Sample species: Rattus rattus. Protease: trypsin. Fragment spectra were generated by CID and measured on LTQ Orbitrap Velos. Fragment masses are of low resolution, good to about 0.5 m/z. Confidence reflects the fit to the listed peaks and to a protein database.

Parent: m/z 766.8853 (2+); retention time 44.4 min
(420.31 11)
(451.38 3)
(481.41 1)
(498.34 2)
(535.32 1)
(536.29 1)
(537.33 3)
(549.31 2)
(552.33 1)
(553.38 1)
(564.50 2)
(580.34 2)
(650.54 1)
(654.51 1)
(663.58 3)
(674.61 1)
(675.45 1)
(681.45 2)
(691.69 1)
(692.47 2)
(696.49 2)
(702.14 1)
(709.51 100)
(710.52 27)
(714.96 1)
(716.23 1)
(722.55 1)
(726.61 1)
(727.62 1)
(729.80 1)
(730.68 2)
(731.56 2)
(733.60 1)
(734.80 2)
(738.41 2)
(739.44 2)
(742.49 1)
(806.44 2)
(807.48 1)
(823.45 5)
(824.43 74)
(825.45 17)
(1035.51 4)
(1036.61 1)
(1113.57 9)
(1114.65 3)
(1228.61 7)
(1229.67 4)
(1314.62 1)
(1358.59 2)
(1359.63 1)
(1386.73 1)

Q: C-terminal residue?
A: Arginine (R)

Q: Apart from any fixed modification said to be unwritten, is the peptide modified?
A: Yes, namely an iTRAQ 8-plex tag on the N-terminus and carbamidomethylation on C2.

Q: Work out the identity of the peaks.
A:
* 498.34 = y(4)
* 709.51 = y(6)
* 1113.57 = y(9)
* 420.31 = b(1)
* 824.43 = b(4)
* 1035.51 = b(6)
* 692.47 = y(6)-NH3
* 1228.61 = b(8)-NH3
* 710.52 = y(6) iso1
* 825.45 = b(4) iso1
* 1036.61 = b(6) iso1
* 1229.67 = b(8)-NH3 iso1

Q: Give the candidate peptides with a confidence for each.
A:
1. [iTRAQ8plex]-DC[Carbamidomethyl]EDPNPLIR (high, 99%)

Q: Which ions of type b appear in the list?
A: b1, b4 and b6.